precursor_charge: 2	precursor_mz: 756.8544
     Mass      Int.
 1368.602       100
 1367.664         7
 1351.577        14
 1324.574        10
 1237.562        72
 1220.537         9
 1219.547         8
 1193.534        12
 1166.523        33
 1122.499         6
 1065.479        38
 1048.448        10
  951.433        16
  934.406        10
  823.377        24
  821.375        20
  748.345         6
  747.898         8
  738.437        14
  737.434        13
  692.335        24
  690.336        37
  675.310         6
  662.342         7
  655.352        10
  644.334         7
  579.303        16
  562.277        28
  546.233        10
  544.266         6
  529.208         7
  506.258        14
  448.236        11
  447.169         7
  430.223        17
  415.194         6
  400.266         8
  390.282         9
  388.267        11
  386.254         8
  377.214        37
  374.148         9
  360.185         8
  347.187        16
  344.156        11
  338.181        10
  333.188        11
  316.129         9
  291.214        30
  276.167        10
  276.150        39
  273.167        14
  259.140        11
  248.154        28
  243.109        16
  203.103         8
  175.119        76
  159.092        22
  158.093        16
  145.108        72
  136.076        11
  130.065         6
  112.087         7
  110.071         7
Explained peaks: y1 = 175.119, y2 = 276.167, y3 = 377.214, y4 = 506.258, y5 = 692.335, y6 = 823.377, y7 = 951.433, y8 = 1065.479, y9 = 1166.523, b1 = 276.150, b2 = 347.187, b3 = 448.236, b4 = 562.277, b5 = 690.336, b6 = 821.375, y1-NH3 = 158.093, y2-NH3 = 259.140, y3-NH3 = 360.185, y5-NH3 = 675.310, y7-NH3 = 934.406, y8-NH3 = 1048.448, b3-H2O = 430.223, b4-H2O = 544.266, b9-H2O = 1219.547, a1 = 248.154, a5 = 662.342, precursor-NH3++ = 748.345, internal TT = 203.103, internal NQ = 243.109, internal WE = 316.129, internal TNQ = 344.156, internal NQM = 374.148, internal ATNQ = 415.194, internal MWE = 447.169, imm. R-NH3 = 112.087, imm. W = 159.092, cleaved tag = 145.108
Putative peptide: (itraq4)-MATNQMWETTR
Conf.: 99%
PTMs: an iTRAQ 4-plex tag on the N-terminus; Molecular formula: C60[13C]3H101N18[15N]O20S2; Bond coverage: 10 of 10; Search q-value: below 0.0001; Protein: Cilia- and flagella-associated protein 157 (Cfap157, Q0VFX2); Organism: Mus musculus; Observed mass: 1511.694 Da; Residues whose order the peaks leave open: none

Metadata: The sample derives from Mus musculus. Recorded for this sample: material: sperm; itraq mix: Cmtm4 knockout and wild type. Protease: trypsin. Recorded on Q Exactive.